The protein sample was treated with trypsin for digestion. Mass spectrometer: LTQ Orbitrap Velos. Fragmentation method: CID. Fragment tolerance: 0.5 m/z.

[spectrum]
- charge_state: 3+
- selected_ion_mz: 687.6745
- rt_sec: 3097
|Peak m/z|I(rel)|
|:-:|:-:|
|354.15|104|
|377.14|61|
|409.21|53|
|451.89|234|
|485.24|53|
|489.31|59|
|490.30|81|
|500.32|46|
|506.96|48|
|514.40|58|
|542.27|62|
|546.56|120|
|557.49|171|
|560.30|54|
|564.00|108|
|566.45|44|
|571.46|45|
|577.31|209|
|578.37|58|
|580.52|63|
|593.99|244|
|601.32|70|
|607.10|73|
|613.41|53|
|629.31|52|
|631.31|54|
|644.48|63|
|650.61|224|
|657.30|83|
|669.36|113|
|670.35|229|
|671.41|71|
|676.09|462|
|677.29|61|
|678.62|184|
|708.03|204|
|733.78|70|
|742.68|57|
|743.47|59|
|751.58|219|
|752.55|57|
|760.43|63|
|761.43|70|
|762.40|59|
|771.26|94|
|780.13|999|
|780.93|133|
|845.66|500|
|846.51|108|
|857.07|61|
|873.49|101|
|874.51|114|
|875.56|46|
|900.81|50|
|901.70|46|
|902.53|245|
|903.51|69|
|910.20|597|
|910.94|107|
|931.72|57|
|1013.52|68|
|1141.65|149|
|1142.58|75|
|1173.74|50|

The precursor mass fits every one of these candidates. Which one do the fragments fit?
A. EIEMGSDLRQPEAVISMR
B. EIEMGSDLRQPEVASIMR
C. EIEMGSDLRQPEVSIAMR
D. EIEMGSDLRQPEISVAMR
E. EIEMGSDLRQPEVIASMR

Candidate C, EIEMGSDLRQPEVSIAMR. The matched b and y ions number 14 for A, 16 for B, 18 for C, 15 for D and 16 for E.

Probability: 99%
Fragment assignments:
m/z 354.15: b3-H2O
m/z 377.14: y3
m/z 451.89: y8^2
m/z 485.24: b4-H2O
m/z 490.30: y4
m/z 542.27: b5-H2O
m/z 564.00: y15^3
m/z 577.31: y5
m/z 578.37: y5 isotope
m/z 593.99: y10^2
m/z 650.61: y11^2
m/z 676.09: y6
m/z 708.03: y12^2
m/z 751.58: y13^2
m/z 780.13: y14^2
m/z 845.66: y15^2
m/z 902.53: y8
m/z 903.51: y8 isotope
m/z 910.20: y16^2